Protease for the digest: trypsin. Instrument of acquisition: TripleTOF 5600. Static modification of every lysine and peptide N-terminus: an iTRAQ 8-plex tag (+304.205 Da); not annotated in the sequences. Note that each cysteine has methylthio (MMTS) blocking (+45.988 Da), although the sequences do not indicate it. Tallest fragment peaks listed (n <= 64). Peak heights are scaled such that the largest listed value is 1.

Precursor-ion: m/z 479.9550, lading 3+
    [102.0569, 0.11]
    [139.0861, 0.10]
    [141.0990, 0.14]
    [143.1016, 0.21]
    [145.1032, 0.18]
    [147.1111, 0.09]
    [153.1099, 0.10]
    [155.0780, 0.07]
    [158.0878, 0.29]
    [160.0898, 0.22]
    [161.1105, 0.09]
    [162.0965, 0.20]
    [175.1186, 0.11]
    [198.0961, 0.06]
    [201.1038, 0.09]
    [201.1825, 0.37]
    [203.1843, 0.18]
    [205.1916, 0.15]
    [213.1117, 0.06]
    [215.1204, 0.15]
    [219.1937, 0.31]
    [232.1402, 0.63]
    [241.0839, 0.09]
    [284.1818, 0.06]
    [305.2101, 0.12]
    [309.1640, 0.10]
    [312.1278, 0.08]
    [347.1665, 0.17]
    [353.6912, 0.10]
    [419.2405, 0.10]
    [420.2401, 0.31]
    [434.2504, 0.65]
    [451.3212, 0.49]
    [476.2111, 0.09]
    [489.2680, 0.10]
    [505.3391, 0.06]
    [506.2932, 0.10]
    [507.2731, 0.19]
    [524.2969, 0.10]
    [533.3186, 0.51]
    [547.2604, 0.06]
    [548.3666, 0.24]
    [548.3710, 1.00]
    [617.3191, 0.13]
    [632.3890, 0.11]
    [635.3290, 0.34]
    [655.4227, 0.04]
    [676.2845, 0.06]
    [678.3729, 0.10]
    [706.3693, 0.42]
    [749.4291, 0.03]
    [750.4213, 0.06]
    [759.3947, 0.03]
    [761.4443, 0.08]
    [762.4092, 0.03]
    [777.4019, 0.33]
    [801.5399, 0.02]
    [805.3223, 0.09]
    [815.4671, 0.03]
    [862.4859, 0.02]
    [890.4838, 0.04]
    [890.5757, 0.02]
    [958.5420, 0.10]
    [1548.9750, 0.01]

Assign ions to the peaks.
451.3212 → y1+
548.3710 → y2+
420.2401 → b1+
507.2731 → b2+
635.3290 → b3+
706.3693 → b4+
777.4019 → b5+
890.4838 → b6+
489.2680 → b2-H2O+
617.3191 → b3-H2O+
759.3947 → b5-H2O+
678.3729 → a4+
305.2101 → cleaved tag

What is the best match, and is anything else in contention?
DSQAALPK, 99%